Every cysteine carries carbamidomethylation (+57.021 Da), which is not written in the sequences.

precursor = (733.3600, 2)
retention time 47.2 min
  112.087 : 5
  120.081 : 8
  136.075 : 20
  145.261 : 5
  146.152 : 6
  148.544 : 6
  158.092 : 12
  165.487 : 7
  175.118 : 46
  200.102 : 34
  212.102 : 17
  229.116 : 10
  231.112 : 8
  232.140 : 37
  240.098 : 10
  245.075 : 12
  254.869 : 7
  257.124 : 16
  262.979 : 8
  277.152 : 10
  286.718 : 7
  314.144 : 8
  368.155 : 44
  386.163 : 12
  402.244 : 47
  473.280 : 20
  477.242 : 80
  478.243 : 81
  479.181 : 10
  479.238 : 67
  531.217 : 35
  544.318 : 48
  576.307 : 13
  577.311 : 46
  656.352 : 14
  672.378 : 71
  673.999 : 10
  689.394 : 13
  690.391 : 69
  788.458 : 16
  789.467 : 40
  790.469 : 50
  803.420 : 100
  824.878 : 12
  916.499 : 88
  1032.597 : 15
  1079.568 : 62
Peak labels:
- y1, 175.118
- y2, 232.140
- y4, 402.244
- y5, 473.280
- y6, 544.318
- y7, 672.378
- y8, 803.420
- y9, 916.499
- y10, 1079.568
- b4, 386.163
- y1-NH3, 158.092
- b3-H2O, 240.098
- b4-H2O, 368.155
- b5-H2O, 531.217
- int AQ, 200.102
- int GAQ, 257.124
- int YL, 277.152
- Imm-R-NH3, 112.087
- Imm-Y, 136.075
Likeliest peptide: EGAQYLMQAAGLGR selected as M+1
Match probability: 90%
Also possible: none
Mods: none | Chemical formula: C62H101N19O20S | Source protein: Solute carrier family 12 member 2 (SLC12A2, P55011) | Observed mass: 1464.705 Da (M+1 peak) | Order not shown by the fragments: E1-Q4, G11-L12

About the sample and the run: The sample analysed here came from Homo sapiens. Digestion of the proteins employed trypsin. MS2 fragmentation method: HCD.